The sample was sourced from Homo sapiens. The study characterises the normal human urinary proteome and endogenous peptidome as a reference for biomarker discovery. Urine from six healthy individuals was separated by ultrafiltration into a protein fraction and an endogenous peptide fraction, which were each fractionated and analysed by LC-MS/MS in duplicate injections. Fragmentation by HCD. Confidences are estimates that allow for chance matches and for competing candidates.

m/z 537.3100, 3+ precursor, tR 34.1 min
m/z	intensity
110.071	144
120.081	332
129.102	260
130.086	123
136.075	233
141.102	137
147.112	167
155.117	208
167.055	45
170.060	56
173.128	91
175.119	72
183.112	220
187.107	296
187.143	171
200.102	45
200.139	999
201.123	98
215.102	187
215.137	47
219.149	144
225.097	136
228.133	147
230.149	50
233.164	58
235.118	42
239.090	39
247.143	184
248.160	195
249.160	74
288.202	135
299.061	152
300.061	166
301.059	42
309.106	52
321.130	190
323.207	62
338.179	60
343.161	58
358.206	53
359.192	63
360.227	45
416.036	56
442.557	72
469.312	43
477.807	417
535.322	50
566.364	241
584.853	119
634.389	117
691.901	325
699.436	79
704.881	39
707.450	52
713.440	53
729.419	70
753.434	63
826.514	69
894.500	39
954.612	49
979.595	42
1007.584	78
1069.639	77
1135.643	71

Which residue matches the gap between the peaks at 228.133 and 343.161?
The gap equals 115.028 and corresponds to aspartate (D), which has a residue mass of 115.027.

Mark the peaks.
* 147.112 = y1
* 248.160 = y2
* 699.436 = y6
* 954.612 = y8
* 477.807 = y8²⁺
* 1069.639 = y9
* 535.322 = y9²⁺
* 584.853 = y10²⁺
* 634.389 = y11²⁺
* 691.901 = y12²⁺
* 228.133 = b2
* 343.161 = b3
* 129.102 = y1-H2O
* 130.086 = y1-NH3
* 230.149 = y2-H2O
* 358.206 = y3-H2O
* 359.192 = y3-NH3
* 200.139 = a2

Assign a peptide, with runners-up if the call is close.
{"NIDVVDVRPLIQTK": "90%"}

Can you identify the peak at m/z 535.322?
The identity of the m/z 535.322 peak is y9²⁺: the last 9 residues (DVRPLIQTK), charge 2+.

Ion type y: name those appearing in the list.
y1, y2, y6, y8, y9, y10, y11 and y12.